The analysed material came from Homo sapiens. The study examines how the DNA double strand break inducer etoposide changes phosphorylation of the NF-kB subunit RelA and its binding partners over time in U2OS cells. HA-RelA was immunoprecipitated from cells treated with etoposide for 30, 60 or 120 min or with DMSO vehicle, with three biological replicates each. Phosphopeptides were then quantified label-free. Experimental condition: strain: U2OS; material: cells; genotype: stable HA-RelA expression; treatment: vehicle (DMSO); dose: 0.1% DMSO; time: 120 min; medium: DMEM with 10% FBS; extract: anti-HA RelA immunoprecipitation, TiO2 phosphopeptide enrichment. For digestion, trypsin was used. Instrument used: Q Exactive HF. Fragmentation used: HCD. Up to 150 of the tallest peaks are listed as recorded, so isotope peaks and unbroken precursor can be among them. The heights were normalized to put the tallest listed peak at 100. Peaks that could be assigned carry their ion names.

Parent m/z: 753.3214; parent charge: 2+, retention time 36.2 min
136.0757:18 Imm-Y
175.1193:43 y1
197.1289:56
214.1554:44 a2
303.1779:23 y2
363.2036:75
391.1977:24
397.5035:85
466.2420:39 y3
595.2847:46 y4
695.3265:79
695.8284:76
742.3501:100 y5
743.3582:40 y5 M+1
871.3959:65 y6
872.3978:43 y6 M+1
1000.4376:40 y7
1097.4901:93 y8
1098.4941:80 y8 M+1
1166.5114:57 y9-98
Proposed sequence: QIS(ph)PEEFEYQR
Confidence in the match: very high
Mass error: +3.1 ppm
Explained intensity: 65%
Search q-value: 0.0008
Organism: Homo sapiens
Measured neutral mass: 1504.628 Da